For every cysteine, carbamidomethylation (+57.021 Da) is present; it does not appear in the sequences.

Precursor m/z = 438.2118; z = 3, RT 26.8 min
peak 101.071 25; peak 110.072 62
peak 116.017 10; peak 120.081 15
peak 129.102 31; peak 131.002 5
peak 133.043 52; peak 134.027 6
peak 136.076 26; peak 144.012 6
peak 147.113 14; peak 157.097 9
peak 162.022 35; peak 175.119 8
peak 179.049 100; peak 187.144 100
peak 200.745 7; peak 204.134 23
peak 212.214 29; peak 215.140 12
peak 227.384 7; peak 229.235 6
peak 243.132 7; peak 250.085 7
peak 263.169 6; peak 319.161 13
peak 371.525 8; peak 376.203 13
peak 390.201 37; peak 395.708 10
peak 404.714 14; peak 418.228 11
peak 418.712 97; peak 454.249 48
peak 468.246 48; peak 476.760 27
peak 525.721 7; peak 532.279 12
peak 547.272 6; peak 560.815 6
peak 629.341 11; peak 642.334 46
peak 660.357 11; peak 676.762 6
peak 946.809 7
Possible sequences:
  RLWADHGVQAC 99%
Chemical formula: C56H85N19O16S
Mass error: -0.5 ppm
Bond coverage: 6 of 10
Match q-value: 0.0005
Protein: Guanine nucleotide-binding protein G(i) subunit alpha-2 (GNAI2, P04899)
Location: 130-140
Precursor neutral mass: 1311.614 Da
Annotated peaks: 179.049 = y1 | 418.712 = b7(2+) | 110.072 = Imm-H | 133.043 = Imm-C(cam) | 468.246 = b8(2+) | 642.334 = b5 | 390.201 = b6(2+) | 101.071 = Imm-Q | 532.279 = b9(2+) | 250.085 = y2

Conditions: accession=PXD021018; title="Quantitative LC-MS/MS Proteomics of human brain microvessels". Sample species: Homo sapiens. Label-free quantitative proteomics of microvessels isolated from human brain samples to measure drug-metabolizing enzymes, transporters and other proteins for use in physiologically based pharmacokinetic models. The samples are individual donor brains. The sample was digested using trypsin. Tandem mass spectra were obtained on Q Exactive HF by means of HCD fragmentation.